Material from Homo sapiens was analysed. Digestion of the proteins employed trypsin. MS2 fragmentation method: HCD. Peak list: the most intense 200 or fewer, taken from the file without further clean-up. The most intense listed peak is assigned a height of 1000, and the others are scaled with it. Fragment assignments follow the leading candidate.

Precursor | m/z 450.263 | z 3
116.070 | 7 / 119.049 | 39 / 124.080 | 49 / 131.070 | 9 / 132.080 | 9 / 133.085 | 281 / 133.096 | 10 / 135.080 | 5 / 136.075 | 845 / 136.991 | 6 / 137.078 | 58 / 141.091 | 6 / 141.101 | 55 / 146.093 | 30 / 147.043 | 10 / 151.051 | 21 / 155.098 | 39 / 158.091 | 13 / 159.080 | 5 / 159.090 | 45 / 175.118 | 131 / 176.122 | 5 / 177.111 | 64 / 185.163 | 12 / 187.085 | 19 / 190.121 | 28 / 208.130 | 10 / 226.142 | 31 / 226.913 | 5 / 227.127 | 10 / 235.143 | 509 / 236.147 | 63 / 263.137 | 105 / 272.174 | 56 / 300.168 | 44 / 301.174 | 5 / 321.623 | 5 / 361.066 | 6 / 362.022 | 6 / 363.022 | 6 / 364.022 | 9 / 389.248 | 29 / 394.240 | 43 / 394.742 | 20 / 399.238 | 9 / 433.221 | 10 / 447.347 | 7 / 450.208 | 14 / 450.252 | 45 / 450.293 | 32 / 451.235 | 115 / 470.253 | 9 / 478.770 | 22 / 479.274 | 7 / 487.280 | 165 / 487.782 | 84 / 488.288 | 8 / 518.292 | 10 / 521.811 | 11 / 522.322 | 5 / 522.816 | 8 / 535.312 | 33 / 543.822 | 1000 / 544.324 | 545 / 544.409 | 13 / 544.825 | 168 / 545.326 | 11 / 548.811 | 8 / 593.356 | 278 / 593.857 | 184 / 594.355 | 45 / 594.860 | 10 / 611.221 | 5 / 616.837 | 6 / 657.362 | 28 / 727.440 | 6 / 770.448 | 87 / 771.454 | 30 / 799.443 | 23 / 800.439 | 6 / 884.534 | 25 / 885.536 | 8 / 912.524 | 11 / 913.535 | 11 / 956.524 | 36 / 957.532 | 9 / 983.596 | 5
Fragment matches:
m/z 175.118: y1
m/z 389.248: y3
m/z 518.292: y4
m/z 394.240: y6++
m/z 487.280: y7++
m/z 543.822: y8++
m/z 593.356: y9++
m/z 263.137: b2
m/z 158.091: y1-NH3
m/z 657.362: y5-NH3
m/z 770.448: y6-NH3
m/z 956.524: y7-NH3
m/z 478.770: y7-NH3++
m/z 535.312: y8-NH3++
m/z 235.143: a2
m/z 272.174: int LW-CO
m/z 300.168: int LW
m/z 399.238: int VLW
m/z 136.075: Y immonium
m/z 159.090: W immonium
m/z 137.078: Y immonium isotope
m/z 176.122: y1 isotope
m/z 236.147: a2 isotope
m/z 301.174: int LW isotope
m/z 394.742: y6++ isotope
m/z 479.274: y7-NH3++ isotope
m/z 487.782: y7++ isotope
m/z 488.288: y7++ 2nd isotope
m/z 544.324: y8++ isotope
m/z 544.825: y8++ 2nd isotope
m/z 545.326: y8++ 3rd isotope
m/z 593.857: y9++ isotope
m/z 594.355: y9++ 2nd isotope
m/z 594.860: y9++ 3rd isotope
m/z 771.454: y6-NH3 isotope
m/z 957.532: y7-NH3 isotope
Proposed peptide: YVLWIRETIR (99%)
Theoretical neutral mass: 1347.7663 Da; Bond coverage: 7 of 9; Order not shown by the fragments: I5-R6, T8-I9